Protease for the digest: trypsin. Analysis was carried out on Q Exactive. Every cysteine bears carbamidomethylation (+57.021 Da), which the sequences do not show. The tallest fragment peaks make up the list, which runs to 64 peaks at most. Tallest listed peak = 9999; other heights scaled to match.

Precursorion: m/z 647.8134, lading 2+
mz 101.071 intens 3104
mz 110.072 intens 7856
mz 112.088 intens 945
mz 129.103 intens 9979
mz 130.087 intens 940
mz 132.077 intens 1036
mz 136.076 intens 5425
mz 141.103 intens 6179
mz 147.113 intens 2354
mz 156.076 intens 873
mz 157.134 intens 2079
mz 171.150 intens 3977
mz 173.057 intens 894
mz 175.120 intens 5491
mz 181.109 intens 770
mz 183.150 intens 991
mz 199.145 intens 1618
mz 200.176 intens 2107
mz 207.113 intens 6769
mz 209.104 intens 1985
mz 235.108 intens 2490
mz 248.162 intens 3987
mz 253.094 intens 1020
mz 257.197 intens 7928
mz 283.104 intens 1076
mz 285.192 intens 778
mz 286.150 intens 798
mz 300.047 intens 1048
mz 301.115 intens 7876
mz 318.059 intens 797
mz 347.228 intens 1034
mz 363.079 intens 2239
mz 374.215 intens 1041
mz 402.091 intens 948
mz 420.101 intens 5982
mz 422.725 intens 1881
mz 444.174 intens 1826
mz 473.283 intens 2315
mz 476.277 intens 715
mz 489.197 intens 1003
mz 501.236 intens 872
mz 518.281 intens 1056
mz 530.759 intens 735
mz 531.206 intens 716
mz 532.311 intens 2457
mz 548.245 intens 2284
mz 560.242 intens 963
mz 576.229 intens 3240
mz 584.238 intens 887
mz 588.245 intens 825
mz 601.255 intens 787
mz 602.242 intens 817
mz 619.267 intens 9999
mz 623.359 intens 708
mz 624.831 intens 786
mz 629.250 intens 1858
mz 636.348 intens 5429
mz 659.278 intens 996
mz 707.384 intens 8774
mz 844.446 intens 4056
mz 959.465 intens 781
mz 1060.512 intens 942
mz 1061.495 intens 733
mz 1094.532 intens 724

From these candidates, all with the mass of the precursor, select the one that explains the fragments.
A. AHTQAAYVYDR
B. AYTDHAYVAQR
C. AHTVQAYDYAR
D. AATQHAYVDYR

Option B.

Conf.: almost certain, 99%
Assignments: 175.120 is y1, 374.215 is y3, 473.283 is y4, 636.348 is y5, 707.384 is y6, 844.446 is y7, 422.725 is y7(2+), 959.465 is y8, 1060.512 is y9, 530.759 is y9(2+), 235.108 is b2, 588.245 is b5, 659.278 is b6, 286.150 is y2-17, 207.113 is a2, 101.071 is imm(Q), 110.072 is imm(H), 112.088 is imm(R-17), 136.076 is imm(Y)